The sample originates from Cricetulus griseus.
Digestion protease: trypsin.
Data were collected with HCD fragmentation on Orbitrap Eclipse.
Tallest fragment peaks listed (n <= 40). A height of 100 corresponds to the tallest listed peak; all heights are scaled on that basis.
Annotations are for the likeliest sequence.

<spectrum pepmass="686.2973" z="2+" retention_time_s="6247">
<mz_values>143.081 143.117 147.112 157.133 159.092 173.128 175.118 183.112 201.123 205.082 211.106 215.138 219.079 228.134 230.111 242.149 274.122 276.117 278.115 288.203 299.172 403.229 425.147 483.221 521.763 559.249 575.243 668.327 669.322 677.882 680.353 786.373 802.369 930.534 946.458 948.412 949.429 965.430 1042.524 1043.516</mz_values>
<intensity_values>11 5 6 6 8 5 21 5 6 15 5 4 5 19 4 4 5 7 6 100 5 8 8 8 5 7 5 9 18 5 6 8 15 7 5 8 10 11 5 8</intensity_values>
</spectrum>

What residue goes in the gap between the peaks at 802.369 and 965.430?
The spacing of 163.061 matches tyrosine (Y), whose residue mass is 163.063.

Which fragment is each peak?
228.134 (b(2)), 802.369 (b(7)), 205.082 (y(2)), 965.430 (b(8)), 948.412 (b(8)-NH3), 276.117 (y(3)), 274.122 (internal MAA), 211.106 (b(2)-NH3), 575.243 (b(5))

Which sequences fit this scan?
LNM[Oxidation]EAINYMAAD
ID confidence: probable
Close rivals: none

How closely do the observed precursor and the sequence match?
The calculated value is m/z 686.2996, and the resulting error is -3.3 ppm.